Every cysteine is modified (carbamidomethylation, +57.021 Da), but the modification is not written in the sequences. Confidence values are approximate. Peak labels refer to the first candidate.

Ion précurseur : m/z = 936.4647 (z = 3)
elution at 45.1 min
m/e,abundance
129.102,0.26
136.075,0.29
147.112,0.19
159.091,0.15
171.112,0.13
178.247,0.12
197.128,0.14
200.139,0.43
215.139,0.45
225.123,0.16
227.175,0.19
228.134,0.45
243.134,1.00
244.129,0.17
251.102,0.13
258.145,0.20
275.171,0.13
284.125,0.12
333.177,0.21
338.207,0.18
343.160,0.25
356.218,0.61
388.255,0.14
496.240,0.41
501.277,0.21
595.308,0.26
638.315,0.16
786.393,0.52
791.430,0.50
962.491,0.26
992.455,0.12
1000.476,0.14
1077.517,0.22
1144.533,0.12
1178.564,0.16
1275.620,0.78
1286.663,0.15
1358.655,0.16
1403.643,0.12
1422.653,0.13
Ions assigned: 147.112 = y(1), 333.177 = y(3), 496.240 = y(4), 595.308 = y(5), 791.430 = y(7), 962.491 = y(9), 1077.517 = y(10), 1178.564 = y(11), 1275.620 = y(12), 638.315 = y(12)(2+), 1422.653 = y(13), 243.134 = b(2), 356.218 = b(3), 1286.663 = b(12), 129.102 = y(1)-18, 258.145 = y(2)-18, 1358.655 = y(13)-64, 225.123 = b(2)-18, 338.207 = b(3)-18, 1000.476 = b(19)-17(2+), 215.139 = a(2), 197.128 = int. PV, 200.139 = int. KA, 227.175 = int. LL, 244.129 = int. DK, 136.075 = imm(Y)
Proposed peptide: ELLLMSGVDKAEVM[+15.9949]PTDGNPVVYGEK - high, 98%
Modified residues: oxidation on M14; Formula: C122H199N29O42S2; Calculated mass: 2806.3769 Da; Share of listed intensity explained: 74%; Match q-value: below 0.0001

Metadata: Origin (species): Prevotella intermedia ATCC 25611 = DSM 20706. Recorded for this sample: strain: ATCC 25611. The protein sample was treated with trypsin for digestion. MS/MS acquired on Orbitrap Fusion Lumos.